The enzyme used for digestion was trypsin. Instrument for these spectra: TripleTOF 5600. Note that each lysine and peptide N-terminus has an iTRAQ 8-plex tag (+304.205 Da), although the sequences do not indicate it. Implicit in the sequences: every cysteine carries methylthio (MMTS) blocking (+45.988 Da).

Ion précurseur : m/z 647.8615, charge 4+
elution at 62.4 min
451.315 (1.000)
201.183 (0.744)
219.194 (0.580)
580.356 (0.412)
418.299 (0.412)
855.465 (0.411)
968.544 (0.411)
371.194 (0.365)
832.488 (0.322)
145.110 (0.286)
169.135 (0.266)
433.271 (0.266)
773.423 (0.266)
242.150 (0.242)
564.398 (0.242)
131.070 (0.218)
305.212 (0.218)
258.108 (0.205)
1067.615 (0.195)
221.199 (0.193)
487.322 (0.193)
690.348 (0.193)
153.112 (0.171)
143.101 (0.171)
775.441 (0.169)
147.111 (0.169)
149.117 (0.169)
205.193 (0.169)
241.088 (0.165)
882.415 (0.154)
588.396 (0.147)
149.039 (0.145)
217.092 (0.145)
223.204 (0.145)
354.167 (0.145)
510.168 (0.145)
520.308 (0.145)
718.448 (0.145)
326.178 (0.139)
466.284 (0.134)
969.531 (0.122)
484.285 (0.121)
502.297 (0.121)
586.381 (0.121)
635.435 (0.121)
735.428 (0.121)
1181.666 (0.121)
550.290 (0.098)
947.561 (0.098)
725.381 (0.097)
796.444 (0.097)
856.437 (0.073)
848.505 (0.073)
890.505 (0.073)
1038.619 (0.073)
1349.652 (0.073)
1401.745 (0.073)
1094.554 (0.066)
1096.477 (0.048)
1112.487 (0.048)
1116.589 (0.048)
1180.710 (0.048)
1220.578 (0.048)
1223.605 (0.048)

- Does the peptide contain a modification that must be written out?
  Negative.

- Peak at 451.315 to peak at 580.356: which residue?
  With a residue mass of 129.043, glutamate (E) matches the gap of 129.041.

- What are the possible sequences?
  - QSTSFLVLQEILESEEK [high, 99%]

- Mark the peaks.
  371.194 [int(LQE)], 433.271 [b1], 451.315 [y1], 502.297 [b2-H2O], 520.308 [b2], 580.356 [y2], 796.444 [y4], 855.465 [b5], 968.544 [b6], 1067.615 [b7], 1180.710 [b8]

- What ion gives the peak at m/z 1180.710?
  The peak at m/z 1180.710 is assigned to b8, which represents the first 8 residues (QSTSFLVL), charge 1+.

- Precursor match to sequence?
  The theoretical m/z is 647.8624, which gives an error of -1.4 ppm.

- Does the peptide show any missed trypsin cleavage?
  No, none.